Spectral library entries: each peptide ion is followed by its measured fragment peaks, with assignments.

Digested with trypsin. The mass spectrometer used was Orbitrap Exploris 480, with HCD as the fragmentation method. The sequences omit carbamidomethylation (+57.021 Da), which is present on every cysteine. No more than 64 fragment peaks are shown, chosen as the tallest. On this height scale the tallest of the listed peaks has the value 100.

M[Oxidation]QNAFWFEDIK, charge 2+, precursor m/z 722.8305
<pre>
165.069 (100%)
837.414 (82%) <y6>
651.334 (77%) <y5>
984.482 (76%) <y7>
1169.562 (74%) <y9>
276.101 (63%) <b2>
260.197 (60%) <y2>
1055.519 (57%) <y8>
147.113 (50%) <y1>
461.181 (43%) <b4>
390.144 (36%) <b3>
504.267 (32%) <y4>
120.081 (30%) <F immonium>
375.223 (29%) <y3>
259.074 (27%) <b2-NH3>
212.103 (22%) <b2-CH4SO>
129.102 (21%) <y1-H2O>
130.086 (19%) <y1-NH3>
578.225 (18%) <int WFED>
159.092 (18%) <W immonium>
1280.596 (18%) <y10-NH3>
1308.591 (18%)
392.146 (17%) <int FED>
101.071 (15%) <Q immonium>
334.155 (14%) <int FW>
326.146 (12%) <b3-CH4SO>
608.249 (11%) <b5>
690.834 (11%) <p-CH4SO++>
714.318 (11%) <p-NH3++>
195.076 (11%)
705.315 (11%)
342.140 (10%)
725.293 (10%)
333.154 (9%) <int NAF>
682.319 (8%)
563.228 (8%)
373.118 (8%) <b3-NH3>
1297.622 (8%) <y10>
1152.532 (8%) <y9-NH3>
281.088 (8%)
486.257 (8%) <y4-H2O>
580.256 (8%) <a5>
1307.600 (7%)
444.189 (7%)
184.071 (7%)
309.119 (7%)
324.130 (7%)
796.324 (7%)
306.159 (6%) <int FW-CO>
777.296 (6%) <b6-NH3>
258.091 (6%) <b2-H2O>
663.313 (6%)
426.144 (6%)
519.239 (6%) <int NAFW>
477.233 (6%)
794.327 (6%) <b6>
654.309 (6%)
362.147 (5%) <a3>
910.379 (5%)
673.314 (5%)
275.117 (5%)
380.157 (5%)
298.115 (5%)
352.126 (5%)
</pre>
Estimated confidence: confident, 99%